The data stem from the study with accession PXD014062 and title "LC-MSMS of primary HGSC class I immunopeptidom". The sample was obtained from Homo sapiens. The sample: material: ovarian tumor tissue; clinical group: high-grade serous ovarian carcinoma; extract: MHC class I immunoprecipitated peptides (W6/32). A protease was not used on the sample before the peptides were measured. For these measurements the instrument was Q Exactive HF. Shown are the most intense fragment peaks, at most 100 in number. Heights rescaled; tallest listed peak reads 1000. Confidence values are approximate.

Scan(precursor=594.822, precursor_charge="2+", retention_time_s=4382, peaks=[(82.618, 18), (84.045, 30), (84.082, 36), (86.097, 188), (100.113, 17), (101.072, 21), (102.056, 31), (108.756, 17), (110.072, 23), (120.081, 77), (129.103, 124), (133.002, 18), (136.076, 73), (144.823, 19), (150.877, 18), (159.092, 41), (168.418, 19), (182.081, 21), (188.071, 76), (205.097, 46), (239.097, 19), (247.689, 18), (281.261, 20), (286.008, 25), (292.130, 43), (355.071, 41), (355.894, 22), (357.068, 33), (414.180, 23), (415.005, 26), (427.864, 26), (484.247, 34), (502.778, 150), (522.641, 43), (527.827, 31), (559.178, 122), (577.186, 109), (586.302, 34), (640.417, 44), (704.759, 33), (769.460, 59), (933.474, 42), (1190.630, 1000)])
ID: KLREIEQSW, near certain, 98%
Modified residues: none | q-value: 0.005 | Protein match: Alpha-protein kinase 3 (ALPK3, Q96L96) | Protein positions: 192-200 | Protein's organism: Homo sapiens | Stretches of unproven order: K1-I5
Fragment ions:
205.097,y1
292.130,y2
640.417,b5
769.460,b6
586.302,precursor-NH3 2+
84.045,imm E-H2O
84.082,imm K-NH3
86.097,imm L/I
101.072,imm Q
102.056,imm E
159.092,imm W